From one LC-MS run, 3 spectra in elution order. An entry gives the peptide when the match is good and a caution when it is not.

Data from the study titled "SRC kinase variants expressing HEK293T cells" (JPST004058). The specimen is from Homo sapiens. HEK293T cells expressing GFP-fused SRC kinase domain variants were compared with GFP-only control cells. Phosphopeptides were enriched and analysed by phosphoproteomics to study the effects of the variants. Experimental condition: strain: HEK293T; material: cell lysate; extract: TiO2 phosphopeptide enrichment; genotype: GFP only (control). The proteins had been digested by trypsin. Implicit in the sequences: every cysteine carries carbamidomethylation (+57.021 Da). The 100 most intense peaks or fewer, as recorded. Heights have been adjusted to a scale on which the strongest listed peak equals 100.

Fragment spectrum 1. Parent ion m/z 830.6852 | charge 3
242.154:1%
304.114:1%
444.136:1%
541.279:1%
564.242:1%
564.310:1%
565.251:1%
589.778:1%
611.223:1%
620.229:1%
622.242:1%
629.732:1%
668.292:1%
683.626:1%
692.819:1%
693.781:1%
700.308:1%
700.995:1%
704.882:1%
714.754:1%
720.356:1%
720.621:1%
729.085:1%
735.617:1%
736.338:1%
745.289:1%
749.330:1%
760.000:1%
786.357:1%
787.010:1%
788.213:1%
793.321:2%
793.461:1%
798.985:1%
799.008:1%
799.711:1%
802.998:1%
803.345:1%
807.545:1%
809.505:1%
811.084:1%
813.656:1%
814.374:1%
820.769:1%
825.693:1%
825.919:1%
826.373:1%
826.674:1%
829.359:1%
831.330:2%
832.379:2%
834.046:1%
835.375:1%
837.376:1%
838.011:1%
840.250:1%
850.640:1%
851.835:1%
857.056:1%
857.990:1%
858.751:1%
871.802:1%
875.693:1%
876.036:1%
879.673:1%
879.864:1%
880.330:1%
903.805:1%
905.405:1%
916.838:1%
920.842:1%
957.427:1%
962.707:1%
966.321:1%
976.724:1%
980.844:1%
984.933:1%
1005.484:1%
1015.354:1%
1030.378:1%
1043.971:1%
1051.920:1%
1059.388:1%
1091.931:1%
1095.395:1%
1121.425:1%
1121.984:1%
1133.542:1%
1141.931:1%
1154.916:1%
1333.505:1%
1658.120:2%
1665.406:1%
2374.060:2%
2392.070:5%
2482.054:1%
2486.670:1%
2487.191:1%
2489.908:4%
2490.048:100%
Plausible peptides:
* SSESS(ph)PNHSLHNEVADDSQLEK, 0.30
* SSESSPNHS(ph)LHNEVADDSQLEK, 0.05
* SSES(ph)SPNHSLHNEVADDSQLEK, 0.05
* SS(ph)ESSPNHSLHNEVADDSQLEK, 0.05
Fragment ions, taking the likeliest candidate: 304.114 b3 | 622.242 b11++ | 692.819 y12++ | 793.321 b14++ | 837.376 b16-H3PO4++ | 905.405 y8 | 1133.542 y10 | 2490.048 precursor

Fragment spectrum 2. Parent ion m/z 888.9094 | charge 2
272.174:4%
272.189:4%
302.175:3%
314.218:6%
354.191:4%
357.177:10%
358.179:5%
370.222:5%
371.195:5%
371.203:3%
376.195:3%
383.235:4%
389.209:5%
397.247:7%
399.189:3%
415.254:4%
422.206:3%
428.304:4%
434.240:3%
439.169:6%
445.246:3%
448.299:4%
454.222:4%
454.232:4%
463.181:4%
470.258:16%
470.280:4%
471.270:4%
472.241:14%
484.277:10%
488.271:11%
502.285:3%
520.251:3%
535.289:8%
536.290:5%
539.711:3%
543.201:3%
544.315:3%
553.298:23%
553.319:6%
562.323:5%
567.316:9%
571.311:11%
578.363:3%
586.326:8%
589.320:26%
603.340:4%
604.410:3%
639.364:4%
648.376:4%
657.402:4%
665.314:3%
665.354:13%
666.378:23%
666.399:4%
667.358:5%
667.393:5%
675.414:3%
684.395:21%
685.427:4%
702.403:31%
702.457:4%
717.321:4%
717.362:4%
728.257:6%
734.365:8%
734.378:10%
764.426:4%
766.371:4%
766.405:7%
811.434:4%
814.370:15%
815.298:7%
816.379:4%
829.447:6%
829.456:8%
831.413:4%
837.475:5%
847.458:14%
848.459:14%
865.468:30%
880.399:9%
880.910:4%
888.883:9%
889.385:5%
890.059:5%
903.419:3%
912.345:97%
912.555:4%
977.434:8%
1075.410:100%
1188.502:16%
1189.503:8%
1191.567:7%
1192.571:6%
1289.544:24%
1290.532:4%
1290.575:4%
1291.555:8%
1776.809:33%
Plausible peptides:
* VTSSITIYPSDSSS(ph)PR, 0.90
Fragment ions: 272.174 y2 | 357.177 b4-H2O | 358.179 b4-H2O isotope | 415.254 int. SITI | 439.169 y3 | 463.181 int. YPSD | 470.258 b5-H2O | 488.271 b5 | 571.311 b6-H2O | 589.320 b6 | 684.395 b7-H2O | 702.403 b7 | 717.321 y7-H3PO4 | 728.257 y6 | 814.370 y8-H3PO4 | 815.298 y7 | 837.475 a8 | 847.458 b8-H2O | 848.459 b8-H2O isotope | 865.468 b8 | 880.399 precursor-NH3++ | 912.345 y8 | 977.434 y9-H3PO4 | 1075.410 y9 | 1188.502 y10 | 1189.503 y10 isotope | 1191.567 y11-H3PO4 | 1192.571 y11-H3PO4 isotope | 1289.544 y11 | 1776.809 precursor

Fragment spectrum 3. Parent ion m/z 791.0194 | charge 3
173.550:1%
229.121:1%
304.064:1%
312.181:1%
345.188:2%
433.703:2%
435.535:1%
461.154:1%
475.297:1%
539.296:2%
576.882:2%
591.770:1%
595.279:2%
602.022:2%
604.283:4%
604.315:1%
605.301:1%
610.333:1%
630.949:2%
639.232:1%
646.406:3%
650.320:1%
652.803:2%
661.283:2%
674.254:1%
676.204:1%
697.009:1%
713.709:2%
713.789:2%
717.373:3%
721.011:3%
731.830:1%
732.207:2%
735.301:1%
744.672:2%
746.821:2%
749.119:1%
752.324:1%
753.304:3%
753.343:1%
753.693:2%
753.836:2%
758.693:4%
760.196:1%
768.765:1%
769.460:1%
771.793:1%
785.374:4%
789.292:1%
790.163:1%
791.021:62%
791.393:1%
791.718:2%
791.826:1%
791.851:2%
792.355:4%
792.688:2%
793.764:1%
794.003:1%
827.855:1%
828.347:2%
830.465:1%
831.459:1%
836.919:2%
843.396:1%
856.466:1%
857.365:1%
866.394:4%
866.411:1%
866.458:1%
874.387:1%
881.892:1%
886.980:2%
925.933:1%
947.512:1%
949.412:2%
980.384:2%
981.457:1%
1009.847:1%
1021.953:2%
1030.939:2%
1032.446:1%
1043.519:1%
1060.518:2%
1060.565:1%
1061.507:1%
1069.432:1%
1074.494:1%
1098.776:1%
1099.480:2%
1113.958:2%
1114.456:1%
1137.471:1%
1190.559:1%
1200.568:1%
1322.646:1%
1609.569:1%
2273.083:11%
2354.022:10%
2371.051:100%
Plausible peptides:
* KNS(ph)ITEISDNEDDLLEYHR, 0.85
* KNSIT(ph)EISDNEDDLLEYHR, 0.05
Fragment ions, taking the likeliest candidate: 312.181 y2 | 433.703 b7++ | 595.279 y9++ | 604.283 y4 | 713.789 b12++ | 717.373 y5 | 735.301 b6-H2O | 753.304 b6 | 753.343 y12++ | 791.021 precursor+++ | 827.855 b14++ | 830.465 y6 | 866.394 b7 | 874.387 y14++ | 981.457 y16++ | 1060.518 y8 | 2371.051 precursor